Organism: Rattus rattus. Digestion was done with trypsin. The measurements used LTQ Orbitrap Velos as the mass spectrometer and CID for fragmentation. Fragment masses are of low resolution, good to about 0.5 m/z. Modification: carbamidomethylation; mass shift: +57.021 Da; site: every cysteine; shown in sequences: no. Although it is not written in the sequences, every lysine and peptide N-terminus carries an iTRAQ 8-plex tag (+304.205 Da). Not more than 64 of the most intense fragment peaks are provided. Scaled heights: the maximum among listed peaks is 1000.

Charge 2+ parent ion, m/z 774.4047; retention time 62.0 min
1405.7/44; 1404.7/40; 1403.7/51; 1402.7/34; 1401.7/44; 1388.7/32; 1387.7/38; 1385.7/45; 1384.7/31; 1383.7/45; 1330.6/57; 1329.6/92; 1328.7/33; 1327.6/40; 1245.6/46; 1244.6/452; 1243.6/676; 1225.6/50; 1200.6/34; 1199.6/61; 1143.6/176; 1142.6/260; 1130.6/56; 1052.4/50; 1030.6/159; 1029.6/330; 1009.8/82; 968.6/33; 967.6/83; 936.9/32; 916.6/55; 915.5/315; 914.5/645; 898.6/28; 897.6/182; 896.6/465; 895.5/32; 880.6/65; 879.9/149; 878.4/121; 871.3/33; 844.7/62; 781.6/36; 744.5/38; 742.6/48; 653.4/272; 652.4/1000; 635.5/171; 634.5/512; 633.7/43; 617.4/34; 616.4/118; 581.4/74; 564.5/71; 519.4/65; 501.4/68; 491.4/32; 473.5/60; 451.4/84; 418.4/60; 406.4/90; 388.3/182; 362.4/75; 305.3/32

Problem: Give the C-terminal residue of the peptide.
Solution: That is arginine (R).

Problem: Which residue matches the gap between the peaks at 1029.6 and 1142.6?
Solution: The match is leucine or isoleucine (L/I): gap 113.0, residue mass 113.1.

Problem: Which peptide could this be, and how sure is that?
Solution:
1) TIDFDAYSVGR (confidence 99%)

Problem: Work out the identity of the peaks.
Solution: 406.4 b1; 418.4 y4; 491.4 a2; 501.4 b2-18; 519.4 b2; 581.4 y5; 616.4 b3-18; 634.5 b3; 652.4 y6; 653.4 y6+i; 781.6 b4; 878.4 b5-18; 896.6 b5; 914.5 y8; 915.5 y8+i; 967.6 b6; 968.6 b6+i; 1029.6 y9; 1030.6 y9+i; 1130.6 b7; 1142.6 y10; 1143.6 y10+i; 1199.6 b8-18; 1200.6 b8-18+i

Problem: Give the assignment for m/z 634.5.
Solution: The annotation at m/z 634.5 is b3, which stands for the first 3 residues (TID), charge 1+.

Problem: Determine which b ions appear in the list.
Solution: b1, b2, b3, b4, b5, b6 and b7.